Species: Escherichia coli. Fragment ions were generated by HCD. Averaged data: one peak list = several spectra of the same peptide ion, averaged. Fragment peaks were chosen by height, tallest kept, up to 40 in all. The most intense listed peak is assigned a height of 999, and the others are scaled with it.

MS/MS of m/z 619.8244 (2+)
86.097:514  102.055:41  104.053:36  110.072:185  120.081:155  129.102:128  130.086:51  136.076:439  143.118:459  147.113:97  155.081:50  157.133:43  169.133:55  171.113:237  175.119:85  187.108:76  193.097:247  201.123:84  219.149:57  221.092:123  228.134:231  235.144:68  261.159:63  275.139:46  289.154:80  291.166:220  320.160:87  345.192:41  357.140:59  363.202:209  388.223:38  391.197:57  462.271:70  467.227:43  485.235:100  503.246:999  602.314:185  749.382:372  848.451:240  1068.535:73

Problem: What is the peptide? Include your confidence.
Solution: GLGYVFVPDGSK
Estimated probability: 0.99

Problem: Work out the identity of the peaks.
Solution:
mz,ion
147.113,y1
291.166,y3
503.246,y5
602.314,y6
749.382,y7
848.451,y8
1068.535,y10
171.113,b2
228.134,b3
391.197,b4
129.102,y1-H2O
130.086,y1-NH3
485.235,y5-H2O
143.118,a2
363.202,a4
193.097,GY-CO internal
221.092,GY internal
320.160,GYV internal
357.140,PDGS internal
467.227,GYVF internal
86.097,Imm-L/I
120.081,Imm-F
136.076,Imm-Y